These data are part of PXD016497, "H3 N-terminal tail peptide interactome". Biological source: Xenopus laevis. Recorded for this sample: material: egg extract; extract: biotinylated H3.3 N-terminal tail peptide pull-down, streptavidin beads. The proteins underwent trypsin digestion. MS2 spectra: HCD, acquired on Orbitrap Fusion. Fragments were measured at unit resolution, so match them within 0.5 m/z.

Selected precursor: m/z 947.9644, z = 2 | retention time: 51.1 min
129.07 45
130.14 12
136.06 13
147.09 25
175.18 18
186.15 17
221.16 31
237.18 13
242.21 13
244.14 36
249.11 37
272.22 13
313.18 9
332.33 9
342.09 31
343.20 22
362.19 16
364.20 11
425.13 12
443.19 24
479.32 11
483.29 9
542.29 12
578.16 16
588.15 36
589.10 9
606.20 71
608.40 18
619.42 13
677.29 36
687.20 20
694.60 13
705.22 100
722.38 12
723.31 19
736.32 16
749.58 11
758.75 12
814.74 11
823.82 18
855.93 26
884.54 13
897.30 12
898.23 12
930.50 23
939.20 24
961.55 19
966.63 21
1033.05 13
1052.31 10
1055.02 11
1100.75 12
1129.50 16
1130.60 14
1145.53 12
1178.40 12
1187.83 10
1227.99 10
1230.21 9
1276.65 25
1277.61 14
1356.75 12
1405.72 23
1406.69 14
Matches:
#1 TFLQEFYKDDEFGKK (0.99)
Modifications: none
Mass error: -0.3 ppm
Bonds covered: 11 of 14
Source protein: DNA replication licensing factor mcm7-B (mcm7-b, Q7ZXB1)
Location: 14-28
Protein's organism: Xenopus laevis
Order not fixed by the main ion series: T1-F2, K8-D9, G13-K14
Interpreted peaks:
129.07 45 y1-H2O
130.14 12 unassigned
136.06 13 Y immonium
147.09 25 y1
175.18 18 unassigned
186.15 17 unassigned
221.16 31 a2
237.18 13 unassigned
242.21 13 unassigned
244.14 36 unassigned
249.11 37 b2
272.22 13 unassigned
313.18 9 unassigned
332.33 9 y3
342.09 31 unassigned
343.20 22 unassigned
362.19 16 b3
364.20 11 unassigned
425.13 12 unassigned
443.19 24 unassigned
479.32 11 y4
483.29 9 unassigned
542.29 12 unassigned
578.16 16 unassigned
588.15 36 unassigned
589.10 9 unassigned
606.20 71 unassigned
608.40 18 y5
619.42 13 b5
677.29 36 unassigned
687.20 20 unassigned
694.60 13 unassigned
705.22 100 unassigned
722.38 12 unassigned
723.31 19 y6
736.32 16 unassigned
749.58 11 unassigned
758.75 12 unassigned
814.74 11 unassigned
823.82 18 unassigned
855.93 26 unassigned
884.54 13 unassigned
897.30 12 unassigned
898.23 12 unassigned
930.50 23 unassigned
939.20 24 parent-H2O++
961.55 19 unassigned
966.63 21 y8
1033.05 13 unassigned
1052.31 10 unassigned
1055.02 11 unassigned
1100.75 12 unassigned
1129.50 16 y9
1130.60 14 y9 13C
1145.53 12 unassigned
1178.40 12 unassigned
1187.83 10 unassigned
1227.99 10 unassigned
1230.21 9 unassigned
1276.65 25 y10
1277.61 14 y10 13C
1356.75 12 unassigned
1405.72 23 y11
1406.69 14 y11 13C